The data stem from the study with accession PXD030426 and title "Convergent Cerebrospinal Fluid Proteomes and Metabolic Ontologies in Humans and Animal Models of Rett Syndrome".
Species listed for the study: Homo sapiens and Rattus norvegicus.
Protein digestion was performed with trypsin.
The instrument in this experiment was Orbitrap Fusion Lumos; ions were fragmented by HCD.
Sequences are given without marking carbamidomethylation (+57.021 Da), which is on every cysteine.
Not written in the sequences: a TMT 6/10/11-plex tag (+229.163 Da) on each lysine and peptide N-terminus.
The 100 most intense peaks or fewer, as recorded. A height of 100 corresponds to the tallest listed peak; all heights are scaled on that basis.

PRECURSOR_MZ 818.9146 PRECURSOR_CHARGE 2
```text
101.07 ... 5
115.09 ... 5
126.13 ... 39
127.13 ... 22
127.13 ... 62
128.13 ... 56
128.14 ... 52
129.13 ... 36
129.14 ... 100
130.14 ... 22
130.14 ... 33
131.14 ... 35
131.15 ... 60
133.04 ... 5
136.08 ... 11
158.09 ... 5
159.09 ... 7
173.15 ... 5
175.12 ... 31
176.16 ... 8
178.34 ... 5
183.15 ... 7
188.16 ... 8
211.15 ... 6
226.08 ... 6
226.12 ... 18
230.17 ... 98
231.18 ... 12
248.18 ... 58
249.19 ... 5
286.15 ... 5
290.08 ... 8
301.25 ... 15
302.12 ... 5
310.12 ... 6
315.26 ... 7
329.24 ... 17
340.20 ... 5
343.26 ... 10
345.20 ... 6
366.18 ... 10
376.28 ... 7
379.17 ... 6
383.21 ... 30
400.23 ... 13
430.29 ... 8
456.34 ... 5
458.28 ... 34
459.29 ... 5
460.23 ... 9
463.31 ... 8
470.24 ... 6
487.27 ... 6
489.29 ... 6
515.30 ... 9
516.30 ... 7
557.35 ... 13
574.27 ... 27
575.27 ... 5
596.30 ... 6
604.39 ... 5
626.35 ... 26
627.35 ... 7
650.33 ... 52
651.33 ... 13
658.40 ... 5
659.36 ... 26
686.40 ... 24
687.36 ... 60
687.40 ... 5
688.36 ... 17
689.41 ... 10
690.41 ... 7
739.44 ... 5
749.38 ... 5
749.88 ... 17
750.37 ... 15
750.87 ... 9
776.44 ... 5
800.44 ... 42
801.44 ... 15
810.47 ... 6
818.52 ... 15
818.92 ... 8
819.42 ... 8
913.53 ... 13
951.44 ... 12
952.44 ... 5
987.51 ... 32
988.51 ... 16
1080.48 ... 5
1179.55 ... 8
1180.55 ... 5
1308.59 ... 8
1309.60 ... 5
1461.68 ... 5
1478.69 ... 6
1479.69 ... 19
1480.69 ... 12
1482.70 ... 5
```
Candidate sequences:
#1 VEVEWDYSPQR: 0.99
Mods: only the fixed ones; Elemental formula: C71[13C]4H110N17[15N]O23; Theoretical neutral mass: 1635.8096 Da; Bond coverage: 8 of 10; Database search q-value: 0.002; Source protein: Ceruloplasmin (CP, P00450); Protein's organism: Homo sapiens; Neutral mass: 1635.815 Da; Peptide ends: one end was not made by the enzyme
Peak assignments:
imm. Q: 101.07
tag reporter: 126.13
tag reporter: 127.13
tag reporter: 127.13
tag reporter: 128.13
tag reporter: 128.14
tag reporter: 129.13
tag reporter: 129.14
tag reporter: 130.14
tag reporter: 130.14
tag reporter: 131.14
tag reporter: 131.15
imm. Y: 136.08
y_1-NH3: 158.09
imm. W: 159.09
y_1: 175.12
whole tag: 230.17
whole tag isotope: 231.18
y_2-NH3: 286.15
a_1: 301.25
b_1: 329.24
y_3-NH3: 383.21
y_3: 400.23
a_2: 430.29
b_2: 458.28
b_2 isotope: 459.29
y_4-NH3: 470.24
y_4: 487.27
b_3: 557.35
y_5: 650.33
y_5 isotope: 651.33
a_4: 658.40
b_4: 686.40
b_4 isotope: 687.40
precursor^2: 818.92
precursor^2 isotope: 819.42
y_7: 951.44
y_7 isotope: 952.44
b_6: 987.51
b_6 isotope: 988.51
y_8: 1080.48
y_9: 1179.55
y_9 isotope: 1180.55
y_10: 1308.59
y_10 isotope: 1309.60